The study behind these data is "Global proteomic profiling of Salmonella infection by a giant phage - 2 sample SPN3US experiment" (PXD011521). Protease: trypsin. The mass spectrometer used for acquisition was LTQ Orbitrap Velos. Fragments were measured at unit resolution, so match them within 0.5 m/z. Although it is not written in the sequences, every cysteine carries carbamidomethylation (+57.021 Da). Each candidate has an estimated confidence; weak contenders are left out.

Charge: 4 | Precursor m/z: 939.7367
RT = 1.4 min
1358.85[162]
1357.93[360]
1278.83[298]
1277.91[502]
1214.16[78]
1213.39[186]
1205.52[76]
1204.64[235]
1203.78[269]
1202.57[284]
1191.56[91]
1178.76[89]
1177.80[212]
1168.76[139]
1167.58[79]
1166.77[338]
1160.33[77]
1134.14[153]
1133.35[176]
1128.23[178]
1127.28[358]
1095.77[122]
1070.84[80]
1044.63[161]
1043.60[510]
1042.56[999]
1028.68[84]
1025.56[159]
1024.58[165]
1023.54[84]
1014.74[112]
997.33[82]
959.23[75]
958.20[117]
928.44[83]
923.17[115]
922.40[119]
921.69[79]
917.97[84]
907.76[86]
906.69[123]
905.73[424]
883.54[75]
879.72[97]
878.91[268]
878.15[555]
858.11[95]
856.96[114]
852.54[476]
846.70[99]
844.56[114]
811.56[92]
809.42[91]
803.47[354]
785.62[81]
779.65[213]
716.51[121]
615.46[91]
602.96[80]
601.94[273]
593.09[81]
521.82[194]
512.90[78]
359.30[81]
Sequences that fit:
- GNVVNLSLGFSHPVDHQLPAGITAECPTQTE(+14.02)IVLK: 35%
What each peak is: 359.30 y3; 521.82 y9++; 601.94 y10++; 615.46 y5; 716.51 y6; 785.62 b23+++; 809.42 b24+++ or y14++; 844.56 y7; 852.54 b25+++; 905.73 b26+++; 921.69 y17++; 928.44 y8-NH3; 958.20 b18++; 1024.58 y9-H2O; 1042.56 y9; 1043.60 y9 M+1; 1070.84 b21++; 1095.77 b31+++; 1127.28 b22++; 1133.35 b32+++; 1177.80 b23++; 1202.57 y10; 1213.39 b24++; 1277.91 b25++; 1357.93 b26++